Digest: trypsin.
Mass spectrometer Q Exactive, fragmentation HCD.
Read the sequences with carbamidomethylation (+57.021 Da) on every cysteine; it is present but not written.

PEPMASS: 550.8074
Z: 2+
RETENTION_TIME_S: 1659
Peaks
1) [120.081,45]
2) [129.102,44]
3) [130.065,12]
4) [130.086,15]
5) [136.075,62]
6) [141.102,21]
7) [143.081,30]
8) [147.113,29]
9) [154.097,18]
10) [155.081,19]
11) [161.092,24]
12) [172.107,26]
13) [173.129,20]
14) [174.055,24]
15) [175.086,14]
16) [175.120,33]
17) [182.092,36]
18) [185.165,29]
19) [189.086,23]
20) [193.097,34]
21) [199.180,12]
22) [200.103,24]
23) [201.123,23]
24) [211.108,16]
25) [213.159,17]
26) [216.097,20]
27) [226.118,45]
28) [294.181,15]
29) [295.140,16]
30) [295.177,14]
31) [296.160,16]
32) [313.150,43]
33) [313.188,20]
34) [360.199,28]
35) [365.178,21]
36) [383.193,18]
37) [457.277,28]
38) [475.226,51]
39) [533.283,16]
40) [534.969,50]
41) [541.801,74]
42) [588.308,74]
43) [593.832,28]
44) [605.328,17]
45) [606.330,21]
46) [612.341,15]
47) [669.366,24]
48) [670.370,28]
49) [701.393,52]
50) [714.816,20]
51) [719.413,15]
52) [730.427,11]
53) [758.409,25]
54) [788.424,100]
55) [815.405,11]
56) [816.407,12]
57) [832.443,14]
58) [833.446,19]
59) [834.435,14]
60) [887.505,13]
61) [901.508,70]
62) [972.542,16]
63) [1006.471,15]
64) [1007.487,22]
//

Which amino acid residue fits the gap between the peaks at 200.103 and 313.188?
The spacing comes out at 113.085. That corresponds to leucine or isoleucine (L/I), residue mass 113.084.

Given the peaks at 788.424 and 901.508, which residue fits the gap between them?
A difference of 113.084 is observed; it matches leucine or isoleucine (L/I), residue mass 113.084.

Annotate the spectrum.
{"175.12": "y1", "360.20": "y3", "475.23": "y4", "588.31": "y5", "701.39": "y6", "788.42": "y7", "901.51": "y8", "972.54": "y9", "200.10": "b2", "313.19": "b3", "182.09": "b2-H2O", "295.18": "b3-H2O", "296.16": "b3-NH3", "383.19": "b4-NH3", "172.11": "a2", "541.80": "precursor-H2O^2"}

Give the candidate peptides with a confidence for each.
QALSLIDNAR [firm]

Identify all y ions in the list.
y1, y3, y4, y5, y6, y7, y8 and y9.

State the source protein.
Probable transmembrane GTPase FZO-like, chloroplastic (FZL, Q1KPV0), residues 637 to 646 (other genes whose proteins hold it: 1).

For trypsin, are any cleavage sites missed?
Missed sites: 0.

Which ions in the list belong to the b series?
b2 and b3.